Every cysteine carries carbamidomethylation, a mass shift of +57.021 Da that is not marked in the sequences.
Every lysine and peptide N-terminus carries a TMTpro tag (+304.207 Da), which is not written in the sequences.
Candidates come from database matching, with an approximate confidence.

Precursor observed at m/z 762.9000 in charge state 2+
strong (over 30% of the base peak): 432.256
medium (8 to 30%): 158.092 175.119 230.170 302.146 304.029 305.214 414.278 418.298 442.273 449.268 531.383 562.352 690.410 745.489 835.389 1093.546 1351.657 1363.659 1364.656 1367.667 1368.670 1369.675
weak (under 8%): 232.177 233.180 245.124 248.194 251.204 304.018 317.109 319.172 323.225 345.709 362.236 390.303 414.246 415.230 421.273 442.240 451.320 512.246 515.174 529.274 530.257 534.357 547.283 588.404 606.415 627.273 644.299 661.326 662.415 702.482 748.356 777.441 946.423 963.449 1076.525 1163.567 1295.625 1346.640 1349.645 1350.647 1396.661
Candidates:
#1 GSLQSSNDLGSR [0.99]
Theoretical neutral mass: 1523.7864 Da | Error: -0.6 ppm | Intensity explained: 49% | From protein: C-type lectin domain family 4 member F (Clec4f, P10716) | Protein positions: 233-244 | Order not fixed by the main ion series: G10-S11
Identified fragments:
158.092: y_1-NH3+
175.119: y_1+
245.124: y_2-NH3+
302.146: y_3-NH3+
305.214: intact tag
317.109: int SND
319.172: y_3+
362.236: b_1+
414.246: y_4-H2O+
415.230: y_4-NH3+
421.273: a_2+
432.256: y_4+
449.268: b_2+
529.274: y_5-H2O+
530.257: y_5-NH3+
534.357: a_3+
547.283: y_5+
562.352: b_3+
644.299: y_6-NH3+
661.326: y_6+
662.415: a_4+
690.410: b_4+
748.356: y_7+
777.441: b_5+
835.389: y_8+
946.423: y_9-NH3+
963.449: y_9+
1076.525: y_10+
1093.546: b_8+
1163.567: y_11+

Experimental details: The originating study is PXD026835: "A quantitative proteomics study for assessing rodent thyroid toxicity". Sample organism: Rattus norvegicus. Conditions of this sample: strain: Wistar (RjHan:WI), male; material: liver; fraction: 2. For digestion, trypsin was used. Data were collected with HCD fragmentation on Q Exactive HF.